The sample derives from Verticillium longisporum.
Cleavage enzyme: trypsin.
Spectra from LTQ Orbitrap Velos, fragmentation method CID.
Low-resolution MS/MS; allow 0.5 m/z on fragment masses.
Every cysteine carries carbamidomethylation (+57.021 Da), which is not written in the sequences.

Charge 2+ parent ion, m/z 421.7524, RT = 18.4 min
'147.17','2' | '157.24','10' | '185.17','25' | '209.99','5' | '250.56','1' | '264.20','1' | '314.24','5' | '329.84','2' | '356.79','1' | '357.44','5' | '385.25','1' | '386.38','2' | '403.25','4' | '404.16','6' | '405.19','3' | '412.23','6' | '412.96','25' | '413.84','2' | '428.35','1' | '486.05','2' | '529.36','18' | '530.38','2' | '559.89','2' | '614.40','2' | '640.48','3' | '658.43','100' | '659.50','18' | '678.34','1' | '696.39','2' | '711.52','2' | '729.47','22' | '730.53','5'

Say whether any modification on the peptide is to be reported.
No, there is none to report.

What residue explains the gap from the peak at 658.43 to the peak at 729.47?
Gap: 71.04 | Match: alanine (A) | Residue mass: 71.04

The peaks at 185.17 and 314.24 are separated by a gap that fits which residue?
The separation is 129.07, consistent with glutamate (E) at residue mass 129.04.

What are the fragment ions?
147.17: y1 +K
357.44: y3 +PI
529.36: y5 +TA
658.43: y6 +E
729.47: y7 +A
185.17: b2 +IA
314.24: b3 +E
696.39: b7
640.48: y6-H2O
157.24: a2
412.96: precursor-H2O++
530.38: y5 iso1
659.50: y6 iso1
730.53: y7 iso1

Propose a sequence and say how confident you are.
IAETAPIK
Reliability: 0.99